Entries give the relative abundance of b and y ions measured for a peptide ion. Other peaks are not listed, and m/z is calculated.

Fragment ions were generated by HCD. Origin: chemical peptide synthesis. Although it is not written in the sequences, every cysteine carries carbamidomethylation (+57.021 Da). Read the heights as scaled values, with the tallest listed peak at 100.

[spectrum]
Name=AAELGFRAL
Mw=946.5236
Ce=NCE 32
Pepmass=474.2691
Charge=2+
mass | int | assignment
132.102 | 24.0 | y1
143.081 | 36.0 | b2
203.139 | 2.0 | y2
272.124 | 26.0 | b3
282.169 | 1.0 | y5^2
338.711 | 2.0 | y6^2
359.240 | 9.0 | y3
385.208 | 1.0 | b4
408.722 | 3.0 | b8^2
506.309 | 12.0 | y4
563.330 | 100.0 | y5
676.414 | 50.0 | y6
745.399 | 2.0 | b7
805.457 | 33.0 | y7
816.436 | 10.0 | b8
876.494 | 5.0 | y8

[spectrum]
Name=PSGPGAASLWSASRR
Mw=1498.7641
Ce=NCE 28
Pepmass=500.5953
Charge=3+
mass | int | assignment
175.119 | 2.0 | y1
185.092 | 9.0 | b2
242.114 | 4.0 | b3
481.762 | 2.0 | y8^2
517.281 | 5.0 | y9^2
552.799 | 3.0 | y10^2
581.310 | 11.0 | y11^2
629.836 | 25.0 | y12^2
658.347 | 74.0 | y13^2
701.863 | 100.0 | y14^2

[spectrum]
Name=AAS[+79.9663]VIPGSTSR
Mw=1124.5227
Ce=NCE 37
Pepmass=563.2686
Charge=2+
mass | int | assignment
143.081 | 3.0 | b2
175.119 | 6.0 | y1
302.656 | 7.0 | y6^2
310.080 | 4.0 | b3
507.252 | 4.0 | y5
604.305 | 100.0 | y6
717.389 | 15.0 | y7
816.457 | 3.0 | y8

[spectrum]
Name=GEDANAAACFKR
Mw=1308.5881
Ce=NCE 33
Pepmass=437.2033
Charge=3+
mass | int | assignment
175.119 | 31.0 | y1
187.071 | 76.0 | b2
302.098 | 21.0 | b3
303.214 | 8.0 | y2
305.660 | 9.0 | y4^2
341.179 | 23.0 | y5^2
376.697 | 28.0 | y6^2
412.216 | 30.0 | y7^2
450.282 | 20.0 | y3
469.237 | 21.0 | y8^2
504.756 | 8.0 | y9^2
562.269 | 13.0 | y10^2
610.313 | 51.0 | y4
681.350 | 100.0 | y5
752.387 | 92.0 | y6
823.424 | 43.0 | y7
937.467 | 14.0 | y8

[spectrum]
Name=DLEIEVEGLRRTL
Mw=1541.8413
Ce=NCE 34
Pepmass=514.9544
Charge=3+
mass | int | assignment
132.102 | 2.0 | y1
229.118 | 20.0 | b2
358.161 | 6.0 | b3
358.232 | 9.0 | y6^2
422.754 | 3.0 | y7^2
471.245 | 1.0 | b4
472.288 | 15.0 | y8^2
536.809 | 43.0 | y9^2
593.351 | 64.0 | y10^2
657.872 | 100.0 | y11^2

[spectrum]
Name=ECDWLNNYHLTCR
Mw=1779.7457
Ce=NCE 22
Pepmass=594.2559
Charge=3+
mass | int | assignment
175.119 | 1.0 | y1
290.081 | 7.0 | b2
343.674 | 2.0 | y5^2
405.107 | 2.0 | b3
425.205 | 2.0 | y6^2
436.197 | 4.0 | y3
482.227 | 10.0 | y7^2
539.248 | 79.0 | y8^2
549.281 | 3.0 | y4
595.790 | 100.0 | y9^2
688.830 | 30.0 | y10^2
746.344 | 59.0 | y11^2
826.359 | 3.0 | y12^2

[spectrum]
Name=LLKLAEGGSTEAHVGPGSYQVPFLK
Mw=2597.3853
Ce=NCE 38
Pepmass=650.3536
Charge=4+
mass | int | assignment
147.113 | 19.0 | y1
227.175 | 7.0 | b2
252.663 | 6.0 | y4^2
260.197 | 35.0 | y2
355.270 | 7.0 | b3
407.265 | 14.0 | y3
468.354 | 20.0 | b4
504.318 | 100.0 | y4
539.392 | 8.0 | b5
568.311 | 2.0 | y10^2
603.386 | 24.0 | y5
654.351 | 4.0 | b13^2
668.434 | 5.0 | b6
703.886 | 2.0 | b14^2
714.885 | 1.0 | y13^2
725.456 | 1.0 | b7
731.445 | 8.0 | y6
782.477 | 2.0 | b8
809.433 | 1.0 | b17^2
852.949 | 2.0 | b18^2
894.508 | 2.0 | y7
1135.615 | 2.0 | y10
1170.636 | 2.0 | b12
1192.636 | 4.0 | y11
1291.704 | 1.0 | y12
1307.695 | 2.0 | b13

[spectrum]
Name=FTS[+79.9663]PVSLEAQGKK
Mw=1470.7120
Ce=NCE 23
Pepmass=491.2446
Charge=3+
mass | int | assignment
147.113 | 10.0 | y1
249.123 | 36.0 | b2
266.166 | 9.0 | y5^2
330.687 | 9.0 | y6^2
332.229 | 10.0 | y3
387.229 | 10.0 | y7^2
416.122 | 22.0 | b3
430.745 | 18.0 | y8^2
460.288 | 14.0 | y4
480.280 | 6.0 | y9^2
528.806 | 100.0 | y10^2
531.325 | 39.0 | y5
612.305 | 83.0 | y11^2
660.367 | 36.0 | y6
662.829 | 64.0 | y12^2
699.275 | 9.0 | b6
773.452 | 10.0 | y7
812.359 | 5.0 | b7
860.484 | 21.0 | y8
941.402 | 4.0 | b8
959.552 | 2.0 | y9

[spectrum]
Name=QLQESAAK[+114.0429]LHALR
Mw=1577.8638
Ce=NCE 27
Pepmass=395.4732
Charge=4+
mass | int | assignment
175.119 | 11.0 | y1
242.150 | 9.0 | b2
248.653 | 7.0 | y4^2
288.203 | 9.0 | y2
305.195 | 8.0 | y5^2
308.191 | 2.0 | y7^3
331.870 | 5.0 | y8^3
359.240 | 31.0 | y3
360.881 | 6.0 | y9^3
370.208 | 12.0 | b3
426.264 | 36.0 | y6^2
461.783 | 100.0 | y7^2
496.299 | 43.0 | y4
497.301 | 69.0 | y8^2
499.251 | 9.0 | b4
540.817 | 33.0 | y9^2
586.283 | 3.0 | b5
605.339 | 7.0 | y10^2
609.383 | 39.0 | y5
669.368 | 1.0 | y11^2
851.521 | 4.0 | y6
922.558 | 2.0 | y7

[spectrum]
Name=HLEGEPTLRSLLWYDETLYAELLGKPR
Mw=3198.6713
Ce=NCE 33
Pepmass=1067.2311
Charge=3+
mass | int | assignment
175.119 | 12.0 | y1
251.150 | 100.0 | b2
272.172 | 20.5 | y2
380.193 | 8.4 | b3
457.288 | 13.3 | y4
566.257 | 28.9 | b5
570.372 | 12.0 | y5
673.875 | 16.9 | b12^2
683.456 | 14.5 | y6
752.904 | 12.0 | y13^2
766.915 | 10.8 | b13^2
812.499 | 14.5 | y7
883.536 | 38.5 | y8
905.960 | 19.3 | b15^2
970.481 | 13.3 | b16^2
1046.599 | 57.8 | y9
1077.547 | 8.4 | b18^2
1159.079 | 12.0 | b19^2
1159.683 | 15.7 | y10
1218.668 | 6.0 | y20^2
1260.731 | 9.6 | y11
1317.718 | 34.9 | y22^2
1346.743 | 12.0 | b12
1389.774 | 20.5 | y12
1410.750 | 20.5 | y24^2
1475.271 | 72.3 | y25^2
1504.801 | 14.5 | y13
1531.813 | 24.1 | y26^2
1532.822 | 51.8 | b13
1667.864 | 9.6 | y14